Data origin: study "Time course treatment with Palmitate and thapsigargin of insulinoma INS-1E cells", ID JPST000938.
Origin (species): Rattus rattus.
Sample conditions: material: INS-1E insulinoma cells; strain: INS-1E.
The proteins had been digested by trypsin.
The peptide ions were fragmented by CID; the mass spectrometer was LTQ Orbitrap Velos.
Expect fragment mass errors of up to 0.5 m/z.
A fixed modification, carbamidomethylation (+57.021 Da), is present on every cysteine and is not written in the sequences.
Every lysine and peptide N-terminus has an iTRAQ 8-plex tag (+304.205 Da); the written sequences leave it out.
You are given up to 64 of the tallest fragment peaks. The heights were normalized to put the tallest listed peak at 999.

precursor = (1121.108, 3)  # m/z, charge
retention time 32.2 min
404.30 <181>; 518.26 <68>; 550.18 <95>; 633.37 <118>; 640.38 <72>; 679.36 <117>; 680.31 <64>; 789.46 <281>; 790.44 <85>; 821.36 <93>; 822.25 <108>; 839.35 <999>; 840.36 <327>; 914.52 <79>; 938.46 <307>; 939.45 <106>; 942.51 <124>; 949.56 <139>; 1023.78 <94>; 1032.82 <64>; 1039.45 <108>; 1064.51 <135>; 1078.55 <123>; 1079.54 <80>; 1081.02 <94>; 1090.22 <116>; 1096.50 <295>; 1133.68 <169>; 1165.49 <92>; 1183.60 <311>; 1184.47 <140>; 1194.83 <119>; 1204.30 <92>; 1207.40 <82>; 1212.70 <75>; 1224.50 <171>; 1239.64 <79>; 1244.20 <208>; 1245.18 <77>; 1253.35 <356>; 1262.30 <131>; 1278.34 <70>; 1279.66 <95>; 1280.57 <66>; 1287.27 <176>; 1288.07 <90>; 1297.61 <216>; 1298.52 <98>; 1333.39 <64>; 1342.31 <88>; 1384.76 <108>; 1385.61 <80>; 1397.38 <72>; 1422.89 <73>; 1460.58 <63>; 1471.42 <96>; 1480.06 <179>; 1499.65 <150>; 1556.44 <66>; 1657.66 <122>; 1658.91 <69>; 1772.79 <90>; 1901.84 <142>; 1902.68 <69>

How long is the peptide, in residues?
26 amino acid residues.

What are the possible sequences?
VNDGVCDCCDGTDEYNSGTVCENTCR
Certainty: 99%
Close rivals: none in contention

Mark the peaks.
ion	m/z
b1	404.30
b2	518.26
y4	550.18
b3	633.37
y5	679.36
y5 iso1	680.31
b5	789.46
b5 iso1	790.44
y6-18	821.36
y6-17	822.25
y6	839.35
y6 iso1	840.36
y7	938.46
y7 iso1	939.45
b14-18^2+	942.51
b6	949.56
b15^2+	1032.82
y8	1039.45
b7	1064.51
y9-18	1078.55
y9-18 iso1	1079.54
b16-18^2+	1081.02
b16^2+	1090.22
y9	1096.50
b17^2+	1133.68
y10-18	1165.49
y10	1183.60
y10 iso1	1184.47
y20^2+ or b8-17	1207.40
b19^2+	1212.70
b8	1224.50
b20-18^2+	1253.35
b20^2+	1262.30
y21^2+	1287.27
y11	1297.61
y11 iso1	1298.52
b21^2+	1342.31
y24^2+	1422.89
y12	1460.58
b10	1499.65
b12	1657.66
b13	1772.79
b14	1901.84
b14 iso1	1902.68

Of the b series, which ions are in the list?
b1, b2, b3, b5, b6, b7, b8, b10, b12, b13, b14, b15, b16, b17, b19, b20 and b21.

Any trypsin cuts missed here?
None.

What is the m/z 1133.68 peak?
What appears at m/z 1133.68 is b17^2+, namely the first 17 residues (VNDGVCDCCDGTDEYNS), charge 2+.